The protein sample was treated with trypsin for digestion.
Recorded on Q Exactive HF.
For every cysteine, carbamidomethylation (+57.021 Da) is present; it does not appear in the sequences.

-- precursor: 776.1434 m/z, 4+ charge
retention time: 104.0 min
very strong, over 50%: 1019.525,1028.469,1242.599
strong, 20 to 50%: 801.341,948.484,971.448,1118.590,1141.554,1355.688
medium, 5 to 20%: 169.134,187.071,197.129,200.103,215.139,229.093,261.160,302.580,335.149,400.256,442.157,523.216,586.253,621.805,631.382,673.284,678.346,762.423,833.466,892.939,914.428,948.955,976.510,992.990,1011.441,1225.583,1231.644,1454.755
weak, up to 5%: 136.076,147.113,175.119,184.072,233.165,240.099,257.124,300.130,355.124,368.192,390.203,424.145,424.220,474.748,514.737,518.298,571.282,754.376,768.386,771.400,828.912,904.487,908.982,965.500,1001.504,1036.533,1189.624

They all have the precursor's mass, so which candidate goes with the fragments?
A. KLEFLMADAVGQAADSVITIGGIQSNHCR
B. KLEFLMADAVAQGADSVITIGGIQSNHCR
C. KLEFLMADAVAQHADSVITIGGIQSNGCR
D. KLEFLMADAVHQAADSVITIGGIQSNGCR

(B)

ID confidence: 99%
What each peak is:
ion	m/z
y1	175.12
y2	335.15
y4	586.25
y5	673.28
y6	801.34
y7	914.43
y8	971.45
y9	1028.47
y9^2	514.74
y10	1141.55
y10^2	571.28
y11	1242.60
y11^2	621.81
y12	1355.69
y12^2	678.35
y13	1454.76
y14^2	771.40
y15^2	828.91
y17^2	892.94
b4	518.30
b5	631.38
b6	762.42
b7	833.47
b8	948.48
b8^2	474.75
b9	1019.53
b10	1118.59
b11	1189.62
y9-NH3	1011.44
y11-NH3	1225.58
b9-H2O	1001.50
int. AD	187.07
int. IT-H2O	197.13
int. AQ	200.10
int. IT	215.14
int. FL-CO	233.17
int. AQG	257.12
int. FL	261.16
int. LEF	390.20